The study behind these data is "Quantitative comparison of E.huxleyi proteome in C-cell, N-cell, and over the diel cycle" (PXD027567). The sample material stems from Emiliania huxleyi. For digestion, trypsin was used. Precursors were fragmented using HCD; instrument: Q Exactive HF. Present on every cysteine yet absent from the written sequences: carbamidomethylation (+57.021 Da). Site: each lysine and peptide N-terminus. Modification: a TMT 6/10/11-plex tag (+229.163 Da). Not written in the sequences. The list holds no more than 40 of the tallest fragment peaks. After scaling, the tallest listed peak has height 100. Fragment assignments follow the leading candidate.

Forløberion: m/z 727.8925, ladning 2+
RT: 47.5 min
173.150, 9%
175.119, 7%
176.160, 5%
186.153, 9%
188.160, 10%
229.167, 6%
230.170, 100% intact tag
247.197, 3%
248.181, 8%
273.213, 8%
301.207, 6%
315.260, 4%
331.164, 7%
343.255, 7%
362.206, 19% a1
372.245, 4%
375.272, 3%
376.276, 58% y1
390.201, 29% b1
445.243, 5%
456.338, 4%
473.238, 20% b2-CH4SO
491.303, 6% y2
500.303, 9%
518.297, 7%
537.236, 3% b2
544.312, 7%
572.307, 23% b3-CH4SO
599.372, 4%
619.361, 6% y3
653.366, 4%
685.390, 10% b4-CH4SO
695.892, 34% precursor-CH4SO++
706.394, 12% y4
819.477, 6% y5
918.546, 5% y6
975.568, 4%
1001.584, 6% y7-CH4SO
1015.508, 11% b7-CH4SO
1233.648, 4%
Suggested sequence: CM(ox)VISQDK, 99%
PTMs: oxidation on M2
Molecular formula: C55[13C]8H109N13[15N]2O19S2
Calculated monoisotopic mass: 1453.7675 Da
Intensity explained: 71%
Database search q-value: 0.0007
Protein's organism: Emiliania huxleyi
Precursor neutral mass: 1453.770 Da